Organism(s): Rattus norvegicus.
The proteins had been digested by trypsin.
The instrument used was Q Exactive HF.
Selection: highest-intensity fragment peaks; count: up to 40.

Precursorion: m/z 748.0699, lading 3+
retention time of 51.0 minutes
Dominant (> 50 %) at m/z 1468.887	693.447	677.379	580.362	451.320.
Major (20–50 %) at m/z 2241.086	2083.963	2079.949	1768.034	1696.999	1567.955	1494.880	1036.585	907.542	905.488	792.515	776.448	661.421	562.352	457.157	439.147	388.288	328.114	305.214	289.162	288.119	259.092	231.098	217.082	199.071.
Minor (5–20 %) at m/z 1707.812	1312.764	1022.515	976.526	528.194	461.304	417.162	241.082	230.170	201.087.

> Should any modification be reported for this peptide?
Yes, report a TMTpro tag on K8 and a TMTpro tag on K14.

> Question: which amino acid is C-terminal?
That is lysine (K).

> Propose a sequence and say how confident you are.
EESEAEVK(+304.21)EDVIEK(+304.21) (secure)

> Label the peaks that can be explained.
y1 (451.320), y2 (580.362), y3 (693.447), y4 (792.515), y5 (907.542), y6 (1036.585), y7 (1468.887), y8 (1567.955), y9 (1696.999), y10 (1768.034), b2 (259.092), y2-H2O (562.352), b2-H2O (241.082), b3-H2O (328.114), b4-H2O (457.157), b5-H2O (528.194), a2 (231.098), internal ES-H2O (199.071), internal EA (201.087), internal ES (217.082), internal SEA (288.119), internal ESEA (417.162), internal EVK(+304.21) (661.421), internal K(+304.21)ED (677.379), internal VK(+304.21)ED (776.448), intact tag (305.214)

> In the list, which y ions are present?
y1, y2, y3, y4, y5, y6, y7, y8, y9 and y10.

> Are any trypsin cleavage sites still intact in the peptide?
1 found, after K8.

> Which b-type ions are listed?
b2.

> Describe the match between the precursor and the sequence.
+0.2 ppm, based on a calculated m/z of 748.0697.